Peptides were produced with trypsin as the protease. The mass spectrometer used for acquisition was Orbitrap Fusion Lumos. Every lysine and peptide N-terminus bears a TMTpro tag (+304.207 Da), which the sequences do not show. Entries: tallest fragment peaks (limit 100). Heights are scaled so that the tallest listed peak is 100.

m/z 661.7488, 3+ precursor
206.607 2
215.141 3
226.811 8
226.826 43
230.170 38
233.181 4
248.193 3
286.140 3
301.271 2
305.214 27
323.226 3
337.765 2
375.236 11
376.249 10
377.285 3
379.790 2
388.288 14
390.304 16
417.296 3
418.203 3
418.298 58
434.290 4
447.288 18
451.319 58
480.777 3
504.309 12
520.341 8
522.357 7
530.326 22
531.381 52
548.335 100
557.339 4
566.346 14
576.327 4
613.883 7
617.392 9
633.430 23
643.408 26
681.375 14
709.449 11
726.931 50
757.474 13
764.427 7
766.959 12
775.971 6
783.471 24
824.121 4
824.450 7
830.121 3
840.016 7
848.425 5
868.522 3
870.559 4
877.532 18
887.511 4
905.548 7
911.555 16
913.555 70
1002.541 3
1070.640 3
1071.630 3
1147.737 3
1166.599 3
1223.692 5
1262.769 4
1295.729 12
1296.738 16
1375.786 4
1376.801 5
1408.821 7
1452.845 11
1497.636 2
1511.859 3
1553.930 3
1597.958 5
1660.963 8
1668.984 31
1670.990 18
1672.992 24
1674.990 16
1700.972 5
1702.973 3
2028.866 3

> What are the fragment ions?
y1 451.319
y2 566.346
y3 681.375
y4^2 557.339
y5^2 613.883
y7 1452.845
y7^2 726.931
y8^2 783.471
b1 418.298
b2 531.381
b4 757.474
b5 870.559
b7^2 709.449
b8^2 766.959
y1-17 434.290
y2-18 548.335
a1 390.304
internal-PELKD 887.511
internal-PELKDD 1002.541
whole tag 305.214

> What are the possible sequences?
ILPELKDDK
Chance of being right: 0.99

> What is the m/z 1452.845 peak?
m/z 1452.845 is identified as y7, representing the last 7 residues (PELKDDK), charge 1+.

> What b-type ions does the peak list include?
b1, b2, b4, b5, b7 and b8.

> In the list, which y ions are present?
y1, y2, y3, y4, y5, y7 and y8.